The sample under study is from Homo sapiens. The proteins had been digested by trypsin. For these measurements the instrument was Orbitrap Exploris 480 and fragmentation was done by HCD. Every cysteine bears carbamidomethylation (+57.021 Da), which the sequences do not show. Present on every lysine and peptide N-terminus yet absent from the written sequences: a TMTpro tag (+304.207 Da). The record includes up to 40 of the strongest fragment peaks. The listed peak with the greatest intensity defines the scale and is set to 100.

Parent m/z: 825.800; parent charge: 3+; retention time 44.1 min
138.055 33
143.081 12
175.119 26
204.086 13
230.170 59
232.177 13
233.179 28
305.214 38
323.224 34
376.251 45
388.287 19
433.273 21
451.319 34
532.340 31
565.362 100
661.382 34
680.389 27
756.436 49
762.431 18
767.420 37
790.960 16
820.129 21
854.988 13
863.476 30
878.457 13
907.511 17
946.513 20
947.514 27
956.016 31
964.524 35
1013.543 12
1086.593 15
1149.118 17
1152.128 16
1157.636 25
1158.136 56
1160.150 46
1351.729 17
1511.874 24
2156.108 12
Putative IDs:
1. AGVETTTPSKQSN[+0.9840]NK (confident, 99%)
Modified residues: deamidation on N13; Chemical formula: C87[13C]21H182N22[15N]6O36; Matched intensity: 60%; Backbone bonds with an ion: 12 of 14; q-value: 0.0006; Observed mass: 2474.378 Da
Labelled peaks:
138.055 33 ?
143.081 12 ?
175.119 26 ?
204.086 13 ?
230.170 59 ?
232.177 13 ?
233.179 28 ?
305.214 38 tag ion
323.224 34 ?
376.251 45 b1
388.287 19 ?
433.273 21 b2
451.319 34 y1
532.340 31 b3
565.362 100 y2
661.382 34 b4
680.389 27 y3
756.436 49 y8(2+)
762.431 18 b5
767.420 37 y4
790.960 16 b10(2+)
820.129 21 precursor-NH3(3+)
854.988 13 b11(2+)
863.476 30 b6
878.457 13 y5-NH3
907.511 17 ?
946.513 20 b7-H2O
947.514 27 int(PSKQSN[+0.9840])
956.016 31 b13(2+)
964.524 35 b7
1013.543 12 y13-NH3(2+)
1086.593 15 ?
1149.118 17 ?
1152.128 16 ?
1157.636 25 ?
1158.136 56 ?
1160.150 46 ?
1351.729 17 ?
1511.874 24 y8
2156.108 12 ?